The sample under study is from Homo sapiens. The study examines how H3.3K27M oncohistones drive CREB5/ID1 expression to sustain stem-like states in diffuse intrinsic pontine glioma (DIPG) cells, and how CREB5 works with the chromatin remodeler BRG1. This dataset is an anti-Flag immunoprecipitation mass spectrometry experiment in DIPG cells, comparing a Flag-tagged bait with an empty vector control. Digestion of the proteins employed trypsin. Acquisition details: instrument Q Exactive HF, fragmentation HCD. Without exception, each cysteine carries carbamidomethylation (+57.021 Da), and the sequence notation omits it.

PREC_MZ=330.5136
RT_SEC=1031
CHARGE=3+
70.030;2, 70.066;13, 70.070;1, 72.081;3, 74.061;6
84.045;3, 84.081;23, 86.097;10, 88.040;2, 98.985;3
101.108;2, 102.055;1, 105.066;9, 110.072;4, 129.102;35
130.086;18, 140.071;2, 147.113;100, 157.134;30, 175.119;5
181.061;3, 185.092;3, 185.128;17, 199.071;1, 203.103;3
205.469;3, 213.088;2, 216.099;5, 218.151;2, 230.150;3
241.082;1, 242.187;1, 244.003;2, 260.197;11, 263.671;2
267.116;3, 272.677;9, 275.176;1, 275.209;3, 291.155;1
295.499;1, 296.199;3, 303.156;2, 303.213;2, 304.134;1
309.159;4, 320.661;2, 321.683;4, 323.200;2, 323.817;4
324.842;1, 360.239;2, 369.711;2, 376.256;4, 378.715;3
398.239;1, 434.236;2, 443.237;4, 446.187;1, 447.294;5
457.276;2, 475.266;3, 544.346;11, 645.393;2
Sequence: SQETPATKK (0.99)
Theoretical neutral mass: 988.5189 Da | Bond coverage: 7 of 8 | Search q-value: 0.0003 | Protein: U1 small nuclear ribonucleoprotein A (SNRPA, P09012) | Taxon: Homo sapiens
Peak identities: Imm-P 70.066 | y1^2+ 74.061 | Imm-E-H2O 84.045 | Imm-K-NH3 84.081 | Imm-K 101.108 | Imm-E 102.055 | y1-H2O 129.102 | y1-NH3 130.086 | y1 147.113 | b2-NH3 199.071 | b2 216.099 | int TK 230.150 | y5-H2O^2+ 263.671 | y5^2+ 272.677 | y2 275.209 | y6^2+ 323.200 | parent-NH3^3+ 324.842 | y3 376.256 | y7-H2O^2+ 378.715 | int PATK 398.239 | y8-NH3^2+ 443.237 | b4 446.187 | y4 447.294 | y5 544.346 | y6 645.393